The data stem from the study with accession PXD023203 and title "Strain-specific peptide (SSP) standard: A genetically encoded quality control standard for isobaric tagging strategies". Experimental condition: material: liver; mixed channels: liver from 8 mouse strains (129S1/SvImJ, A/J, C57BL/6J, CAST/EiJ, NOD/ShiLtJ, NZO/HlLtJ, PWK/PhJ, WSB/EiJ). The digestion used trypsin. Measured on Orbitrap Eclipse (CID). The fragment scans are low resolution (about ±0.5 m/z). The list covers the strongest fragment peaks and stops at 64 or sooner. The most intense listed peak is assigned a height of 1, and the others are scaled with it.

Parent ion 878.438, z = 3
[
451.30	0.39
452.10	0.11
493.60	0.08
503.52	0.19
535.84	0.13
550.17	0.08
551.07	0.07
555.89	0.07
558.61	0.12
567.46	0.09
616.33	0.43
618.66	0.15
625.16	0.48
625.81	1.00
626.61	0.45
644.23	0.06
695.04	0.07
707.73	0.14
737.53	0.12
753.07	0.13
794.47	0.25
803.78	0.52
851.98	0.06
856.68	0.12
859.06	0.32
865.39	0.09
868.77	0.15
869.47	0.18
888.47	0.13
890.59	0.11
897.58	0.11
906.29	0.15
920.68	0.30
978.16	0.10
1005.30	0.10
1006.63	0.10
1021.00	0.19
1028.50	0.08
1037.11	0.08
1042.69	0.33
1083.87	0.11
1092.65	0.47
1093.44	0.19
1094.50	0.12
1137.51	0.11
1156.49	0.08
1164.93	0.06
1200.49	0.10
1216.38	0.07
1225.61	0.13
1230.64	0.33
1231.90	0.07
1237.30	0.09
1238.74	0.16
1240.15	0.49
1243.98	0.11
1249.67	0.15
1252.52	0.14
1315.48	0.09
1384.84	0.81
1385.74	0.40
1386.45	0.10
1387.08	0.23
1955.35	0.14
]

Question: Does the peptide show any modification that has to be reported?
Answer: Yes. To report: a TMTpro tag on the N-terminus and a TMTpro tag on K17.

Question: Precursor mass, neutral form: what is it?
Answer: The calculation (m/z − 1.00728) × 3 returns 2632.292 Da.

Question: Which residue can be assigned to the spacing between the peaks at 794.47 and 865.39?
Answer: The observed gap, 70.92, agrees with the residue mass of alanine (A), 71.04.

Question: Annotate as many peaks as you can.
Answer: 451.30: y1 +K(+304.21) | 794.47: y4 +DEV | 865.39: y5 +A | 1028.50: y6 +Y | 1200.49: y8 +TA | 644.23: y9 2+ +S | 1384.84: y10 +P | 1083.87: y16 2+ | 868.77: b4 | 503.52: b5 2+ +H | 1249.67: b7 +ED | 625.16: b7 2+ | 803.78: b11 2+ | 920.68: b13 2+ +YA | 978.16: b14 2+ +D | 1042.69: b15 2+ +E | 1005.30: y15 2+ or b5 | 452.10: y1 M+1 | 1385.74: y10 M+1

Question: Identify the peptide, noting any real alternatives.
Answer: (+304.21)-YREDHEDPSTAYADEVK(+304.21) (99%)